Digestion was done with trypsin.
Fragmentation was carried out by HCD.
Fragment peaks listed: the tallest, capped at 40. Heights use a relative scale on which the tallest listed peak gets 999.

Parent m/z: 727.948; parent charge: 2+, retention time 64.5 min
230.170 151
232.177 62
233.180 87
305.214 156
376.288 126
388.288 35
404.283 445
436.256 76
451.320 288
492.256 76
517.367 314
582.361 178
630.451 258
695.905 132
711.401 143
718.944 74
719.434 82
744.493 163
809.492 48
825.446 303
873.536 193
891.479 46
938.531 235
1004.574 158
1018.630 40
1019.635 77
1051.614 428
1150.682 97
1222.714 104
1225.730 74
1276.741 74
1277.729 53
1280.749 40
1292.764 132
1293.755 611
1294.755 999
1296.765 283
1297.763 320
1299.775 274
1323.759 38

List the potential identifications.
[+304.2071]-VLLNEMK[+304.2071], confident, 99%

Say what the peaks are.
| m/z | ion |
|---|---|
| 305.214 | whole tag |
| 376.288 | a(1) |
| 404.283 | b(1) |
| 451.320 | y(1) |
| 517.367 | b(2) |
| 582.361 | y(2) |
| 630.451 | b(3) |
| 711.401 | y(3) |
| 718.944 | parent-H2O^2 |
| 719.434 | parent-NH3^2 |
| 744.493 | b(4) |
| 825.446 | y(4) |
| 873.536 | b(5) |
| 938.531 | y(5) |
| 1004.574 | b(6) |
| 1051.614 | y(6) |

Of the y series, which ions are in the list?
y1, y2, y3, y4, y5 and y6.

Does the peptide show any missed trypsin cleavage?
No missed cleavages.